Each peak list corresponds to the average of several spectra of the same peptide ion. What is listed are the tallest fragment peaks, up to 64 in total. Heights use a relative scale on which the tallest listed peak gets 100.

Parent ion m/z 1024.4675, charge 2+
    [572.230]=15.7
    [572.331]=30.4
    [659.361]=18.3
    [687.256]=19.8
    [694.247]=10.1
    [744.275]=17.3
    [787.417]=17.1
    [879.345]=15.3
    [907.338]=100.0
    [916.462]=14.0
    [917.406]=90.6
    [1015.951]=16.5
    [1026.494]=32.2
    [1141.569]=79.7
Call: VDPEMDGYPQEQSPLTNK - 0.99
PTMs: none
Formula: C87H134N22O33S
Theoretical neutral mass: 2046.9204 Da
Explained intensity: 88%
Backbone bonds with an ion: 9 of 17
Stretches of unproven order: V1-D2, P3-M5, P9-Q10, P14-K18
Peak assignments:
572.331	y(5)
659.361	y(6)
787.417	y(7)
916.462	y(8)
1141.569	y(10)
917.406	y(16)^2
572.230	b(5)
687.256	b(6)
744.275	b(7)
907.338	b(8)
879.345	a(8)

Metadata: The sample originates from Zea mays. The fragments were produced by CID.